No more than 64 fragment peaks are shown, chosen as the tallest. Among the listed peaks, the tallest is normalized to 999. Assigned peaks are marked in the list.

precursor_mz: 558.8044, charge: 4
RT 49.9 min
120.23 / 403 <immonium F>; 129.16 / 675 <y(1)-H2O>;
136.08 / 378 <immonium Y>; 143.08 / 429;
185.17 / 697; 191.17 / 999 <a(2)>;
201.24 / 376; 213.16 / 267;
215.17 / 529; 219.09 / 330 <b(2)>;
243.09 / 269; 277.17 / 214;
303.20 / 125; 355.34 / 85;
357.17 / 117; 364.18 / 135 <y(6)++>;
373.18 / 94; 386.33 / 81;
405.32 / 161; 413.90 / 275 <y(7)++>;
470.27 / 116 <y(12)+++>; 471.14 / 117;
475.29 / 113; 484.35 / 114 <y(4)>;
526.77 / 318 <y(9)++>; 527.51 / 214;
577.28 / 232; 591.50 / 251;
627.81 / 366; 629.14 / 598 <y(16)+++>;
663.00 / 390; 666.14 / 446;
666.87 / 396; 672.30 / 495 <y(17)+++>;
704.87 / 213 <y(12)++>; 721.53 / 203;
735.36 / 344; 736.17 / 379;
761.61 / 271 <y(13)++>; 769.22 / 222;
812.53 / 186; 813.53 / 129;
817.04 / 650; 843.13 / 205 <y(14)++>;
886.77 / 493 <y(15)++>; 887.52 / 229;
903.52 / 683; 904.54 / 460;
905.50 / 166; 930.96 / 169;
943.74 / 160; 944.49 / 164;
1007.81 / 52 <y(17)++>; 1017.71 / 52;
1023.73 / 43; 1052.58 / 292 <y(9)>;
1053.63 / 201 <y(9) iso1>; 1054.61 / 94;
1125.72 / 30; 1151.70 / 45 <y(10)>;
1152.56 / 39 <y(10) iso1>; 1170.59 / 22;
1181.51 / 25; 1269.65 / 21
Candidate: AFELSYLEKVPEVKDTVHK (confidence 99%)
PTMs: none; Monoisotopic mass: 2231.1838 Da; Precursor mass error: +2.1 ppm; Bond coverage: 11 of 18; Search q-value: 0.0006; Organism: Mus musculus

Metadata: The sample derives from Mus musculus. Sample details: strain: TX1072 female embryonic stem cell line or derived clone; material: embryonic stem cell nuclear extract; extract: anti-FLAG immunoprecipitation, on-bead digest. Enzyme: trypsin. Spectra from Orbitrap Fusion, fragmentation method HCD. Fragments were measured at unit resolution, so match them within 0.5 m/z.